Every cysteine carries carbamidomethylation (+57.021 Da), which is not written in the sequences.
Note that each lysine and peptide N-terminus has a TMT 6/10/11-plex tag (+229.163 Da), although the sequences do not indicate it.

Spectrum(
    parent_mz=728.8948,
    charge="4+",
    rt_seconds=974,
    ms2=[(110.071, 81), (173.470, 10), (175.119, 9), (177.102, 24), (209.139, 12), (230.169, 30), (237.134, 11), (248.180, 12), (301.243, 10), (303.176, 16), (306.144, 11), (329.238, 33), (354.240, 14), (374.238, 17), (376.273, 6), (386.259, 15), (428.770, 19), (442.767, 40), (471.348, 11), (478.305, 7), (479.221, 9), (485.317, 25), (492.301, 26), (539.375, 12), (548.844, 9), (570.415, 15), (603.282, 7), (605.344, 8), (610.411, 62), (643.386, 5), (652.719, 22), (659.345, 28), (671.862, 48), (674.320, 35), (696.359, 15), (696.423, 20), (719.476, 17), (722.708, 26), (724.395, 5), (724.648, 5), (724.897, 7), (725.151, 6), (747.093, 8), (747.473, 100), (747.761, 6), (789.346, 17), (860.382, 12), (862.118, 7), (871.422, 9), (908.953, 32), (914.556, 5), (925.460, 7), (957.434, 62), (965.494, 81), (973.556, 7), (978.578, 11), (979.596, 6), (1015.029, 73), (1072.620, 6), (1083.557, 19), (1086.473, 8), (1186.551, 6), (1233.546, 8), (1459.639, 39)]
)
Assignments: 175.119: y1 +R, 303.176: y2 +Q, 603.282: y5 +NGE, 674.320: y6 +A, 789.346: y7 +D, 860.382: y8 +A, 957.434: y9 +P, 479.221: y9^2, 1086.473: y10 +E, 1233.546: y11 +F, 1459.639: y13 +PE, 908.953: y14^2 +K, 965.494: y15^2 +I, 1015.029: y16^2 +V, 1083.557: y17^2 +H, 722.708: y17^3, 862.118: y21^3, 329.238: b1 +V, 539.375: b3 +PI, 610.411: b4 +A, 747.473: b5 +H, 374.238: b5^2, 442.767: b6^2 +H, 492.301: b7^2 +V, 548.844: b8^2 +I, 485.317: b9^3 +K, 978.578: b13^2, 652.719: b13^3, 747.093: b16^3 +PAD, 301.243: a1, 719.476: a5, 724.395: p-H2O^4, 724.648: p-NH3^4, 209.139: int HV-CO, 237.134: int HV, 471.348: int IK, 570.415: int VIK, 110.071: Imm-H, 230.169: whole tag, 724.897: p-NH3^4 isotope, 725.151: p-NH3^4 2nd isotope
Candidates, best first:
1) VPIAHHVIKPEFEPADANGEQR, probability 90%
Molecular formula: C125[13C]8H208N34[15N]2O37; Calculated monoisotopic mass: 2911.5710 Da; Precursor error: -7.2 ppm; Bonds covered: 17 of 21; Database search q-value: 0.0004; From protein: Large ribosomal subunit protein mL46 (CTHT_0026130, G0S6B2); Protein's organism: Chaetomium thermophilum; Precursor neutral mass: 2911.550 Da; Stretches of unproven order: P2-I3, P10-E11, N18-E20

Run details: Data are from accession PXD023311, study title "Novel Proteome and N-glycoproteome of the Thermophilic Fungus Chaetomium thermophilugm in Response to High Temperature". Taxonomy: Thermochaetoides thermophila. Sample conditions: strain: CGMCC 3.17990; material: mycelium; medium: CCM medium; time: 3 days growth; temperature: 30, 50 and 55 °C mixed in one TMT set; fraction: 2. Proteolysis was carried out with trypsin. These are HCD spectra acquired on Q Exactive Plus.